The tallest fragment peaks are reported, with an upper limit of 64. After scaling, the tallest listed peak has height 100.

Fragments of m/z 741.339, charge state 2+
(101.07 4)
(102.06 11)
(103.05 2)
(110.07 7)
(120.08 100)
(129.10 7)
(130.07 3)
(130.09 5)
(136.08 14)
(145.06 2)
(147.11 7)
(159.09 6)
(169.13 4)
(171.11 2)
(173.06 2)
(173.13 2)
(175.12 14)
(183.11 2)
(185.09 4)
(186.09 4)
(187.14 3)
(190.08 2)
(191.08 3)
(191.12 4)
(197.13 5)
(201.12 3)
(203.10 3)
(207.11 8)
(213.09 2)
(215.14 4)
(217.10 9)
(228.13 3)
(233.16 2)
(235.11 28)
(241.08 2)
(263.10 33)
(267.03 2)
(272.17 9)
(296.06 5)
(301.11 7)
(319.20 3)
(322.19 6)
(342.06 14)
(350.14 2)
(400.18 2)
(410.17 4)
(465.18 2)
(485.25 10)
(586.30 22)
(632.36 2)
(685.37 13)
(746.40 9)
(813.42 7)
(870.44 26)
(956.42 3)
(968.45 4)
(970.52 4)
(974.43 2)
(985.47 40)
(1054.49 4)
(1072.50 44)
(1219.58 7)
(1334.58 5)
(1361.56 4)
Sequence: FDFSN[+0.9840]GQVTYFR
Match confidence: near certain
Close rivals: none
Formula: C69H92N16O21
Monoisotopic mass: 1480.6623 Da
Intensity explained: 70%
Backbone bonds with an ion: 10 of 11
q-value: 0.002
Protein match: Retinoid isomerohydrolase (rpe65a, Q6PBW5)
Protein's organism: Danio rerio
Order not fixed by the main ion series: F1-D2
Fragment matches: y1+ (175.12); y2+ (322.19); y3+ (485.25); y4+ (586.30); y5+ (685.37); y6+ (813.42); y7+ (870.44); y8+ (985.47); y9+ (1072.50); y10+ (1219.58); b2+ (263.10); b3+ (410.17); y8-NH3+ (968.45); y9-H2O+ (1054.49); a2+ (235.11); int(N[+0.9840]G-CO) (145.06); int(N[+0.9840]G) (173.06); int(VT-CO) (173.13); int(VT-H2O) (183.11); int(GQ) (186.09); int(VT) (201.12); int(QV) (228.13); int(N[+0.9840]GQ) (301.11); int(N[+0.9840]GQV) (400.18); imm Q (101.07); imm F (120.08); imm Y (136.08)

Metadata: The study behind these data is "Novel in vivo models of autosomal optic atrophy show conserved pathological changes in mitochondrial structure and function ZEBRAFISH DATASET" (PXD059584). This one is from Danio rerio. The sample: material: larval heads. Proteins were subjected to digestion with trypsin. The experiment used Q Exactive as its mass spectrometer. The peak lists were processed by MaxQuant, which moves fragments of known charge to their 1+ m/z.